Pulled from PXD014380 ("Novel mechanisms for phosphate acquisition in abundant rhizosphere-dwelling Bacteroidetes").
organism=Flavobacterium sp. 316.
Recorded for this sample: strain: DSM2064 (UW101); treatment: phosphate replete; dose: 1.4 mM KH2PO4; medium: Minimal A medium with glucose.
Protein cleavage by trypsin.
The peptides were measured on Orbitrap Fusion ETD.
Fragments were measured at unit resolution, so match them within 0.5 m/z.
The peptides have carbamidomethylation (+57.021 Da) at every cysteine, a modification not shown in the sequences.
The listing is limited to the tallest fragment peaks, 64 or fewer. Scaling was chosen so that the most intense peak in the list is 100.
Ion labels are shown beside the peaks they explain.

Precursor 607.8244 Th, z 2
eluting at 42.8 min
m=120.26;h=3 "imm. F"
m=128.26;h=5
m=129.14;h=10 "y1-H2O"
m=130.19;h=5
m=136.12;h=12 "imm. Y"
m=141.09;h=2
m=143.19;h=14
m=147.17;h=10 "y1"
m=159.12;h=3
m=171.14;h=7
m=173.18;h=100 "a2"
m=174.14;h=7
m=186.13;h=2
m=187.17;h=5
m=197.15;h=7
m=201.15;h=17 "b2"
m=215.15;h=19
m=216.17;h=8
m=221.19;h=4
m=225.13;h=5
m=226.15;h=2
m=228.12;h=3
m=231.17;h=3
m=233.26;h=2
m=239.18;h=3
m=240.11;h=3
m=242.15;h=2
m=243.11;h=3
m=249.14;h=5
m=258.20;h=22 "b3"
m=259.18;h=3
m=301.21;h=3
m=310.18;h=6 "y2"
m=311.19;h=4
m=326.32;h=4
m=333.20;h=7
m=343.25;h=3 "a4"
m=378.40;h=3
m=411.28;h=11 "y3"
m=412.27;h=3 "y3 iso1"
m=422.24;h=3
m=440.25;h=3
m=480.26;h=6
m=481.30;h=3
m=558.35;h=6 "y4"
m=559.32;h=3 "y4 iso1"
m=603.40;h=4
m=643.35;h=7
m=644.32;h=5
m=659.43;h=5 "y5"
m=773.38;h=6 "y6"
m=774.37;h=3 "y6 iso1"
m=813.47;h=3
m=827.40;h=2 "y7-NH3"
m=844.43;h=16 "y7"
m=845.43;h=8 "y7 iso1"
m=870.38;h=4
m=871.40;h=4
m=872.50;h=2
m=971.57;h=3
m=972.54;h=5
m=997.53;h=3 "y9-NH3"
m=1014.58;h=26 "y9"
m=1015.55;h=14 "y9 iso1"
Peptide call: SIGLANTFTYK (99%)
Mods: none; Calculated mass: 1213.6343 Da; Error: -0.0 ppm; Intensity explained: 59%; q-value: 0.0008; Protein: TonB-dependent receptor, plug (NU08_2201, A0A444VYC0); Protein positions: 1071-1081